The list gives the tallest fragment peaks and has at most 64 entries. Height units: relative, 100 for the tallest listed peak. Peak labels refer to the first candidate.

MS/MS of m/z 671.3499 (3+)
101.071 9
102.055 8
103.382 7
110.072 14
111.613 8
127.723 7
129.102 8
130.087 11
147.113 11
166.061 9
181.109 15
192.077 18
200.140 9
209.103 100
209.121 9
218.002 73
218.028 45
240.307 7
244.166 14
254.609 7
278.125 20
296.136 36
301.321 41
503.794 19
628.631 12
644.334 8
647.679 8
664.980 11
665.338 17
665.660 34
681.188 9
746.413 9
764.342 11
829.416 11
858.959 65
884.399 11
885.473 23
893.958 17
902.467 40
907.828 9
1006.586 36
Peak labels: y1 +K (147.11); y9 (1006.59); y9(2+) (503.79); y14(2+) (746.41); y16(2+) +PQ (858.96); y17(2+) +S (902.47); b2 +AH (209.10); b3 +S (296.14); b8 (764.34); y1-H2O (129.10); y1-NH3 (130.09); y17-NH3(2+) (893.96); b3-H2O (278.13); a2 (181.11); parent-H2O(3+) (665.34); imm. Q (101.07); imm. E (102.06); imm. H (110.07)
Rank 1: AHSPQGEGEIPLHRGEAVK (high)
Mods: none; Calculated monoisotopic mass: 2011.0235 Da; Mass error: +2.2 ppm; Cleavages seen: 6 of 18; Source protein: SH3 and multiple ankyrin repeat domains protein 3 (Shank3, Q4ACU6); Protein positions: 480-498; Precursor neutral mass: 2011.028 Da

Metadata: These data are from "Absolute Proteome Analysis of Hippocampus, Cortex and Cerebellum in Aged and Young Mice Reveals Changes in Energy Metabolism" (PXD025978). Origin (species): Mus musculus. Recorded for this sample: strain: C57BL/10J; extract: SDS lysate, MED FASP LysC and trypsin digest. Enzyme used for proteolysis: trypsin. Recorded with HCD fragmentation (instrument: Q Exactive HF).